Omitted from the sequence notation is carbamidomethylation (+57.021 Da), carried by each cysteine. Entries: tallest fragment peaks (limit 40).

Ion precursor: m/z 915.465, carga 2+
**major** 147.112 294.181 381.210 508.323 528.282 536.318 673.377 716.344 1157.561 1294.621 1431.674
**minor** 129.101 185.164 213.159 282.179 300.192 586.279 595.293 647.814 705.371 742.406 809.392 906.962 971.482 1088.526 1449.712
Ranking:
1. VLSVHHWNDTLFSFK | confident, 99%
PTMs: none
Theoretical neutral mass: 1828.9261 Da
Share of listed intensity explained: 99%
Backbone bonds with an ion: 12 of 14
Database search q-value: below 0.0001
From protein: Ferredoxin--NADP reductase (fpr-I, Q88MD5)
Protein's organism: Pseudomonas putida
Measured neutral mass: 1828.915 Da
Order not shown by the fragments: V1-L2, N8-D9
Peak annotations: 1294.621 y10+, 1157.561 y9+, 381.210 y3+, 716.344 y11++, 294.181 y2+, 536.318 b5+, 528.282 y4+, 508.323 a5+, 673.377 b6+, 147.112 y1+, 1431.674 y11+, 129.101 y1-H2O+, 809.392 y13++, 282.179 b3-H2O+, 213.159 b2+, 595.293 b10++, 300.192 b3+, 742.406 y6+, 647.814 y10++, 185.164 a2+, 906.962 parent-NH3++, 586.279 b10-H2O++, 1449.712 b12+, 1088.526 b9+, 971.482 y8+

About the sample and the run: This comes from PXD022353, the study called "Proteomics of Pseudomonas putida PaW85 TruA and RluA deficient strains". Taxon: Pseudomonas putida KT2440. enzyme=trypsin. Instrument = LTQ Orbitrap XL.